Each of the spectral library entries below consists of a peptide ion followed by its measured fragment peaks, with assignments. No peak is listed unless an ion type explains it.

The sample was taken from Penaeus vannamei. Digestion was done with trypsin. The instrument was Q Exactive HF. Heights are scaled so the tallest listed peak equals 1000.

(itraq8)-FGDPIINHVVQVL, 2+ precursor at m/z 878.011
101.071		34 immonium Q
110.071		1000 immonium H
132.102		34 y1
200.139		36 internal IN-CO
209.139		40 internal HV-CO
224.114		107 internal NH-CO
228.134		166 internal IN
237.134		41 internal HV
252.108		92 internal NH
327.203		54 internal VVQ
351.175		73 internal NHV
365.193		42 internal INH
424.286		44 a1
452.276		152 b1
464.260		41 internal INHV
509.299		45 b2
575.332		90 internal PIINH
591.318		44 b8-NH3++
599.827		479 b8++
624.326		657 b3
640.852		41 b9-NH3++
649.361		203 b9++
674.397		48 internal PIINHV
698.896		108 b10++
721.373		57 b4
762.929		55 b11++
806.465		41 a5
834.464		273 b5
947.548		151 b6
1061.590		474 b7
1198.654		44 b8
Confidence: 0.99